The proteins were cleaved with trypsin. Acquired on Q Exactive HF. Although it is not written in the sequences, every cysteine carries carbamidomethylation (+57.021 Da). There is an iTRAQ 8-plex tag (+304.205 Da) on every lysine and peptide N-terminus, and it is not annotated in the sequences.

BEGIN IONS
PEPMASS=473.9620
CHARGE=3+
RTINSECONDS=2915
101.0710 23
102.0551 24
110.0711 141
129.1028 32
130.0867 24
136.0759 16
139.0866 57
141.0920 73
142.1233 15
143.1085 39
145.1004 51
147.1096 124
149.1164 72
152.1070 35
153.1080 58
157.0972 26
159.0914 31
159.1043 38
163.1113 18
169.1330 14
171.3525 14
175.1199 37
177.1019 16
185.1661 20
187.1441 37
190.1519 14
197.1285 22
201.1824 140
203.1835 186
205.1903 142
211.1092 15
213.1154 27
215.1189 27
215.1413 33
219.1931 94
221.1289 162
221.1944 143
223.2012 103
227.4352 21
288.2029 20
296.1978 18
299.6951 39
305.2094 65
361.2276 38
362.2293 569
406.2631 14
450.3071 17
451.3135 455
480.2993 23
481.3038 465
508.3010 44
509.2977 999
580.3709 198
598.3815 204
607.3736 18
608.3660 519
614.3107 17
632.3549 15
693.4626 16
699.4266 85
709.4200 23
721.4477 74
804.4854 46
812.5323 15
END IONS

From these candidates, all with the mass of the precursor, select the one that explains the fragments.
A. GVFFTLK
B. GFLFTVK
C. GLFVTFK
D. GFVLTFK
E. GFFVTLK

Which one? D, GFVLTFK.

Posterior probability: 0.99
Annotated peaks: y(1) (451.3135), y(2) (598.3815), y(2)(2+) (299.6951), y(3) (699.4266), b(1) (362.2293), b(2) (509.2977), b(3) (608.3660), b(4) (721.4477), b(5)-H2O (804.4854), a(2) (481.3038), a(3) (580.3709), whole tag (305.2094)